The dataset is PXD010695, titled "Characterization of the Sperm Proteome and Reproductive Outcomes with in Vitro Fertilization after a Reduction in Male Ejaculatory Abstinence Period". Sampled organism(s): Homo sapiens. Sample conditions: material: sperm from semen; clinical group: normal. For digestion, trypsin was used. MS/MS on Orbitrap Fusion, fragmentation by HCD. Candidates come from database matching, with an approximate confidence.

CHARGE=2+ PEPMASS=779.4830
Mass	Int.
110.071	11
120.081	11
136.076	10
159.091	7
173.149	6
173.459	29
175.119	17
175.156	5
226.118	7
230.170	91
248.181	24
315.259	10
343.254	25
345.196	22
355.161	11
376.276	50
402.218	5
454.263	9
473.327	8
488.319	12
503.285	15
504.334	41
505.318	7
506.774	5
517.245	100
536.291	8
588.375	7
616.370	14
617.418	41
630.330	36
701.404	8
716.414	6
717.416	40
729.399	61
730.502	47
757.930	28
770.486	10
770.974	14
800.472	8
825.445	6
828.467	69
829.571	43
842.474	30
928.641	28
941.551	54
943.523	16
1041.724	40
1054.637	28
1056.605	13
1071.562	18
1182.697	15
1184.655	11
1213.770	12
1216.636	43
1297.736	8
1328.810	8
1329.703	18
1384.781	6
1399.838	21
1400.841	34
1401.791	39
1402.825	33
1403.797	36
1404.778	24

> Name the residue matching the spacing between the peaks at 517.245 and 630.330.
The spacing comes out at 113.085. That corresponds to leucine or isoleucine (L/I), residue mass 113.084.

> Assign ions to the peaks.
230.17: intact tag, 345.20: b(1), 376.28: y(1), 402.22: b(2), 504.33: y(2), 517.25: b(3), 617.42: y(3), 630.33: b(4), 701.40: a(5), 729.40: b(5), 730.50: y(4), 770.49: p-H2O^2, 770.97: p-NH3^2, 800.47: a(6), 828.47: b(6), 829.57: y(5), 928.64: y(6), 941.55: b(7), 1041.72: y(7), 1054.64: b(8), 1182.70: b(9), 1213.77: y(9)

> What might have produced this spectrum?
(tmt)-DGDIVVLLQK(tmt) (confident, 99%)

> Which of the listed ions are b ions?
b1, b2, b3, b4, b5, b6, b7, b8 and b9.